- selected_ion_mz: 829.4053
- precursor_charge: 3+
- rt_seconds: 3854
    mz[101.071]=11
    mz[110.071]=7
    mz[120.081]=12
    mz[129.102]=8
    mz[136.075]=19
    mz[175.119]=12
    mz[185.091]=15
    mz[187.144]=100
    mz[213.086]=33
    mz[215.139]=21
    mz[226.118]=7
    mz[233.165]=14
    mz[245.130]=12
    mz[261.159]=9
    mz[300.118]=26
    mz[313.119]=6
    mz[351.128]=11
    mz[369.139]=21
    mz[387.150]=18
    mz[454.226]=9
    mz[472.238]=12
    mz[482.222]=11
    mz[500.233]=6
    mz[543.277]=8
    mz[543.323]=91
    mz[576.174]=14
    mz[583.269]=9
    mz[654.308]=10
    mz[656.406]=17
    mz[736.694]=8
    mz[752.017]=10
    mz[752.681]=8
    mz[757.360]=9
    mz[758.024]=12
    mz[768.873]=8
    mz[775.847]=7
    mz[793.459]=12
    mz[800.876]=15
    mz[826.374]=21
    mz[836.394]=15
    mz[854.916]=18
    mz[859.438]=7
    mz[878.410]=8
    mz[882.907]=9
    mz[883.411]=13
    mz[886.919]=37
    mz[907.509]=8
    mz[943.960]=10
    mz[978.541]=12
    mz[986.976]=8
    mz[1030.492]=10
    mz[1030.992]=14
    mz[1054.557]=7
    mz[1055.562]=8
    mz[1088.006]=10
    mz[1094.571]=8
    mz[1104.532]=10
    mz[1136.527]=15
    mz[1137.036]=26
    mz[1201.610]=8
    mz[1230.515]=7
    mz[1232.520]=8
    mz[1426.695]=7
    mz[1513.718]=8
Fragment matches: 175.119 y1 +R, 1513.718 y13, 757.360 y13 2+, 800.876 y14 2+ +S, 836.394 y15 2+ +A, 886.919 y16 2+ +T, 986.976 y18 2+ +SI, 1030.492 y19 2+ +S, 1088.006 y20 2+ +D, 1136.527 y21 2+ +P, 758.024 y21 3+, 215.139 b2 +TI, 454.226 y8-NH3 2+, 878.410 y16-NH3 2+, 583.269 b6-H2O, 187.144 a2, 300.118 PDS internal, 387.150 PDSS internal, 500.233 PDSSI internal, 110.071 immonium H, 1030.992 y19 2+ isotope, 1137.036 y21 2+ isotope
Likeliest peptide: TIPDSSITASSMWNANHSPSRAR, 90%
PTMs: none | Elemental formula: C103H164N34O36S | Calculated mass: 2485.1768 Da | Explained intensity: 42% | Backbone bonds with an ion: 9 of 22 | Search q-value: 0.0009 | Observed mass: 2485.194 Da | Order not shown by the fragments: T1-I2, S6-I7, S11-A22

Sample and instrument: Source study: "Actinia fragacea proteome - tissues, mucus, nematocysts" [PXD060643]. Sample: Actinia fragacea. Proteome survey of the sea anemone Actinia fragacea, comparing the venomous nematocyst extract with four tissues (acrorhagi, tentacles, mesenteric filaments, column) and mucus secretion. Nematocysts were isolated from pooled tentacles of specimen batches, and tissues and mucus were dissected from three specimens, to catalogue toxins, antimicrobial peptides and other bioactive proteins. The sample: material: nematocysts; extract: SDT buffer protein extract, trypsin digest. The protease used was trypsin. Source instrument: Q Exactive HF.